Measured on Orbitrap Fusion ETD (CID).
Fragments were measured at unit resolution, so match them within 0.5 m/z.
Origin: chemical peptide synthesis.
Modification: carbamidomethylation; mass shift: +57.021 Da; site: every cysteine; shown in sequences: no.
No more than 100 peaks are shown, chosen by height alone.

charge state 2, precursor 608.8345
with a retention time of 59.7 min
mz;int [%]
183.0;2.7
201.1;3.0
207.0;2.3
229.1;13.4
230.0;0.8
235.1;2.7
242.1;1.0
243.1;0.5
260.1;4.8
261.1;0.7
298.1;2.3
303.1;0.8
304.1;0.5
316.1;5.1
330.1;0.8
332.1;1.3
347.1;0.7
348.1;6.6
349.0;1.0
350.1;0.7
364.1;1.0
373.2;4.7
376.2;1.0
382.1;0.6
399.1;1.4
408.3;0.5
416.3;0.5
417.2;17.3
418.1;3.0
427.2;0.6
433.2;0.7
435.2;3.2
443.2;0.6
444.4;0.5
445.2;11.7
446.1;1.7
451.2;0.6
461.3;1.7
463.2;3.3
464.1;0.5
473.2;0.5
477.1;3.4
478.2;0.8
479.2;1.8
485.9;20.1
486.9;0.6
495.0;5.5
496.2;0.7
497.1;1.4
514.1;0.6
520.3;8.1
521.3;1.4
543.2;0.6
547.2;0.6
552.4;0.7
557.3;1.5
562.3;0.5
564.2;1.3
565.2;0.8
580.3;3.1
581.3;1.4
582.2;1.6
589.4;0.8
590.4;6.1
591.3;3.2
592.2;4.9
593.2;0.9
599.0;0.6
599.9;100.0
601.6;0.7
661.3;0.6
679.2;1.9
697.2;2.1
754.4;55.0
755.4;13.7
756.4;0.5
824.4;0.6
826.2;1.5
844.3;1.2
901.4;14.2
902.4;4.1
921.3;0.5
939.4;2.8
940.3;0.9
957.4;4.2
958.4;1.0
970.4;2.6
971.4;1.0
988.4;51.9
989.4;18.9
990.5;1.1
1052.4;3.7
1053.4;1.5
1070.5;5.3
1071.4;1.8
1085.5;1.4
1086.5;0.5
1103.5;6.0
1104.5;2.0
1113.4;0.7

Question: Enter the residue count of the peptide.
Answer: The peptide is 10 residues long.

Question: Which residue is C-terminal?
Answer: Lysine, symbol K.

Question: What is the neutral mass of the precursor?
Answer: In daltons, 1215.654, from (m/z − 1.00728) × 2.

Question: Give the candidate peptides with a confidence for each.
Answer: LDSFFSFLLK
Conf.: confident, 99%

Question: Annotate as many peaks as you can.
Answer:
a2: 201.1
b2: 229.1
y2: 260.1
b3-H2O: 298.1
b3: 316.1
y3: 373.2
a4: 435.2
b4-H2O: 445.2
b4-H2O 13C: 446.1
b4: 463.2
b4 13C: 464.1
y8-H2O++: 485.9
y4: 520.3
y4 13C: 521.3
b5-H2O: 592.2
b5-H2O 13C: 593.2
parent-H2O++: 599.9
b6: 697.2
y6: 754.4
y6 13C: 755.4
y7: 901.4
y7 13C: 902.4
b8-H2O: 939.4
b8-H2O 13C: 940.3
b8: 957.4
b8 13C: 958.4
y8-H2O: 970.4
y8: 988.4
y8 13C: 989.4
b9-H2O: 1052.4
b9-H2O 13C: 1053.4
b9: 1070.5
b9 13C: 1071.4
y9: 1103.5
y9 13C: 1104.5

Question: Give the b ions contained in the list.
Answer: b2, b3, b4, b6, b8 and b9.

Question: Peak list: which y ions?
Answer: y2, y3, y4, y6, y7, y8 and y9.

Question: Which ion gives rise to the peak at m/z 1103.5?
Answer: The identity of the m/z 1103.5 peak is y9: the last 9 residues (DSFFSFLLK), charge 1+.